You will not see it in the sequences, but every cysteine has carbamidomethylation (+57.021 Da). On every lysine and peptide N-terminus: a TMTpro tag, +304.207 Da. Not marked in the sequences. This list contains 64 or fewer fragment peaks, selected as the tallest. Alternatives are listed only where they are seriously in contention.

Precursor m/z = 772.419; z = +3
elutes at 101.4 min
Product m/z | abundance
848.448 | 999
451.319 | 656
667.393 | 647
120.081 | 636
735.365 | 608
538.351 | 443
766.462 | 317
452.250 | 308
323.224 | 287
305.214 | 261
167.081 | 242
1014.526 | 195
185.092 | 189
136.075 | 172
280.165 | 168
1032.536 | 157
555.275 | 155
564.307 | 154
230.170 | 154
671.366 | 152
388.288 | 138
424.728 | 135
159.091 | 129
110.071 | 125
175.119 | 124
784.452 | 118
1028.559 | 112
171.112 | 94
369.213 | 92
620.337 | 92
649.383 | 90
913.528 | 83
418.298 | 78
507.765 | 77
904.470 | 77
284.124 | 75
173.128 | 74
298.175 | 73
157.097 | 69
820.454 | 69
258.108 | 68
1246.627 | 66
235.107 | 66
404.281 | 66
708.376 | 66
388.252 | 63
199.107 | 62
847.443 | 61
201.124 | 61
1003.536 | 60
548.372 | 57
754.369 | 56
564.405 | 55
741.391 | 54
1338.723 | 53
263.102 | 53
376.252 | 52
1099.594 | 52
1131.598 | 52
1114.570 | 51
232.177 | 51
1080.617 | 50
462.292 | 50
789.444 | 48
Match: M[+15.9949]PADLPSLAADFVESK (0.98)
Formula: C91[13C]14H169N19[15N]4O32S | Matched intensity: 73% | Bond coverage: 12 of 15 | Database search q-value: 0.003 | Source protein: Albumin (ALB, P02768) | Observed mass: 2314.235 Da | Peptide ends: one end was not made by the enzyme | Order taken from the database: P2-A3, P6-S7, L8-A9
Ion assignments: b5 = 848.45 | y1 = 451.32 | y3 = 667.39 | F immonium = 120.08 | b4 = 735.37 | y2 = 538.35 | y4 = 766.46 | b1 = 452.25 | intact tag = 305.21 | PS-H2O internal = 167.08 | b7-H2O = 1014.53 | PS internal = 185.09 | LPS-H2O internal = 280.17 | b7 = 1032.54 | PSLAAD internal = 555.28 | b4-CH4SO = 671.37 | b5-CH4SO = 784.45 | y6 = 1028.56 | PSLA internal = 369.21 | b3 = 620.34 | y3-H2O = 649.38 | y5 = 913.53 | PAD internal = 284.12 | SL-CO internal = 173.13 | LPS internal = 298.18 | PS-CO internal = 157.10 | a5 = 820.45 | AAD internal = 258.11 | DF-CO internal = 235.11 | SL internal = 201.12 | b11-CH4SO = 1338.72 | DF internal = 263.10 | y7 = 1099.59

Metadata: Biological source: Homo sapiens. Proteins were cut into peptides with trypsin. Instrument: Orbitrap Exploris 480 (fragmentation by HCD).